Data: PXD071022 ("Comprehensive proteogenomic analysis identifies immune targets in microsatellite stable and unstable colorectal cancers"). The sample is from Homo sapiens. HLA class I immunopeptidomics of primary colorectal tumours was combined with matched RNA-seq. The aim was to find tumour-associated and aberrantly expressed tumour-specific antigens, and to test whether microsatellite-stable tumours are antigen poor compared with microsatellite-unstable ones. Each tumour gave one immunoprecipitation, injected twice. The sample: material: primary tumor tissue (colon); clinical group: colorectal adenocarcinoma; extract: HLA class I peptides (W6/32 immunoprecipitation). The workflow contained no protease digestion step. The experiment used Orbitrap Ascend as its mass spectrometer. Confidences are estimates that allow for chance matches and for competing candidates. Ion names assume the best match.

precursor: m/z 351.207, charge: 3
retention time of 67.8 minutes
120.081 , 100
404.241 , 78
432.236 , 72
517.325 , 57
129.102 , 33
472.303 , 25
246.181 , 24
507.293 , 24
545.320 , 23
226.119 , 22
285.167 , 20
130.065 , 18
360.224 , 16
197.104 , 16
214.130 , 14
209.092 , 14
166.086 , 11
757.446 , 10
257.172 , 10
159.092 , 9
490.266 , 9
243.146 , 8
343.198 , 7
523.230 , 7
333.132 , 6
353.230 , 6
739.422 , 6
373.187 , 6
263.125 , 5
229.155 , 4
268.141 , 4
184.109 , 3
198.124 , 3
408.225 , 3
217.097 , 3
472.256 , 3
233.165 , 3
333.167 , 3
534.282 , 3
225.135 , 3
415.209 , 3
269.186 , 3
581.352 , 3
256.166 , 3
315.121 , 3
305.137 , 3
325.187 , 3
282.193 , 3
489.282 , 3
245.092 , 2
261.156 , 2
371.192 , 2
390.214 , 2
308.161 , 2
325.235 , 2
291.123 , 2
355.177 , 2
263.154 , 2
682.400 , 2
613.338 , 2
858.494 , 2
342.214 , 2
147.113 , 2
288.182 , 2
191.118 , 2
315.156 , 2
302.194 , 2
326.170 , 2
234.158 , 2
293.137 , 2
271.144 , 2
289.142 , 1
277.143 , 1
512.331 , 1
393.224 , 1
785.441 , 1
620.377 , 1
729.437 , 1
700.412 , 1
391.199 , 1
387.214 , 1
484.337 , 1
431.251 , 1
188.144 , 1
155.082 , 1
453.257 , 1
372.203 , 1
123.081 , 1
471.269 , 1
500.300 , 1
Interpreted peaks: 120.081 immonium F, 197.104 b2-NH3, 214.130 b2, 229.155 y2-NH3, 243.146 internal-NK, 246.181 y2, 257.172 a3, 268.141 b3-NH3, 285.167 b3, 342.214 y3-H2O, 343.198 y3-NH3, 360.224 y3, 390.214 internal-FNK, 404.241 a4, 408.225 internal-FLF, 415.209 b4-NH3, 432.236 b4, 489.282 y8-NH3(2+), 490.266 y4-NH3, 507.293 y4, 517.325 a5, 545.320 b5, 620.377 y5
Shortlist:
  GRAFLFNKV, high
Chemical formula: C50H78N14O11; Monoisotopic mass: 1050.5974 Da; Protein: Protein yippee-like 5 (YPEL5, P62699); Species: Homo sapiens; Neutral mass: 1050.599 Da; Order taken from the database: G1-R2, K8-V9